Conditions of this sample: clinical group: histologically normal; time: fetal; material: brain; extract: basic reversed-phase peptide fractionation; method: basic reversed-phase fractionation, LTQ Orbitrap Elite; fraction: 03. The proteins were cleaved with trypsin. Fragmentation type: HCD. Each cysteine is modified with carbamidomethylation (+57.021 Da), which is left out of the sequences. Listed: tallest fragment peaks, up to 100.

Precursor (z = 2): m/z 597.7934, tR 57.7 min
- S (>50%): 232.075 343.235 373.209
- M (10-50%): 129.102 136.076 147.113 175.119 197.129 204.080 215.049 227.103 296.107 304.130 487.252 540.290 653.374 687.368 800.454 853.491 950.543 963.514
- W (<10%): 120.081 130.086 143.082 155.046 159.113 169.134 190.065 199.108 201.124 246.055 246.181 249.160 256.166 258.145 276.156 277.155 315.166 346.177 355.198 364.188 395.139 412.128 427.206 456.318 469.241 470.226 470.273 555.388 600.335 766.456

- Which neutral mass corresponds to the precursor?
  Neutral mass = 2 × (m/z − 1.00728) = 1193.572 Da.

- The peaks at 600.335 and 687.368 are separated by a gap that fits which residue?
  Here the gap is 87.033, a match for serine (S) with its residue mass of 87.032.

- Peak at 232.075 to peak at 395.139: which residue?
  A gap of 163.064 fits tyrosine (Y), residue mass 163.063.

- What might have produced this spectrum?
  1. ACYLSINPQ[+0.9840]K	0.99

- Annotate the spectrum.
  m/z 147.11: y1
m/z 276.16: y2
m/z 373.21: y3
m/z 487.25: y4
m/z 600.34: y5
m/z 687.37: y6
m/z 800.45: y7
m/z 963.51: y8
m/z 232.08: b2
m/z 395.14: b3
m/z 129.10: y1-H2O
m/z 130.09: y1-NH3
m/z 258.15: y2-H2O
m/z 355.20: y3-H2O
m/z 469.24: y4-H2O
m/z 470.23: y4-NH3
m/z 204.08: a2
m/z 315.17: int. SIN
m/z 346.18: int. YLS-H2O
m/z 364.19: int. YLS
m/z 136.08: immonium Y

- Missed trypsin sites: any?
  It has none.

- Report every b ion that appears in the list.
  b2 and b3.

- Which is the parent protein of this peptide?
  Beta-centractin (ACTR1B, P42025), residues 221 to 230; the same sequence is also encoded elsewhere (other genes: 1).